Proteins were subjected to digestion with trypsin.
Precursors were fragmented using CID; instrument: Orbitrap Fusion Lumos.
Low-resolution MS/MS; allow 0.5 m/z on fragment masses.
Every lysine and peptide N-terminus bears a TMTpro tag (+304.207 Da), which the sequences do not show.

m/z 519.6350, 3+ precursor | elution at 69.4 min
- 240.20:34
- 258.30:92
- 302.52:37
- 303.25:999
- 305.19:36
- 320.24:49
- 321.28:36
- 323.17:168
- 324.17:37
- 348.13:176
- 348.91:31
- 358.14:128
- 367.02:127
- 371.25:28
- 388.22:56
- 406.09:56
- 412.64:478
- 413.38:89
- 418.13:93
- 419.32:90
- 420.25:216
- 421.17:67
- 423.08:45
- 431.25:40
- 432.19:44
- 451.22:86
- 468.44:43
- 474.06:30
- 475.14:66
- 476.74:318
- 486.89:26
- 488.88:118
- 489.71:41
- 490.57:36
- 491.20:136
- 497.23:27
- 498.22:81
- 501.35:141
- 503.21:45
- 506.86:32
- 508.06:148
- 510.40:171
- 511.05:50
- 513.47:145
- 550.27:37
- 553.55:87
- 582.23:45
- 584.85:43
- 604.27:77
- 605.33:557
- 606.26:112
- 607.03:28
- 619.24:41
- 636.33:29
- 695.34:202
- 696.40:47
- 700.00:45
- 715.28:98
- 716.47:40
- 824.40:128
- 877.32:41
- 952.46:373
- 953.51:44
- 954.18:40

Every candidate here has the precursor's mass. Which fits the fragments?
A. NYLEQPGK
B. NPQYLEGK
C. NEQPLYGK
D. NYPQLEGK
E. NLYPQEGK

A (NYLEQPGK). The counts of b and y ions that match are 11 for A, 3 for B, 3 for C, 4 for D and 6 for E.

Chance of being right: 0.99
Peak identities:
451.22 y(1)+
605.33 y(3)+
303.25 y(3)++
367.02 y(4)++
582.23 b(2)+
695.34 b(3)+
348.13 b(3)++
824.40 b(4)+
412.64 b(4)++
952.46 b(5)+
476.74 b(5)++
491.20 y(2)-NH3+
606.26 y(3)+ M+1
696.40 b(3)+ M+1
953.51 b(5)+ M+1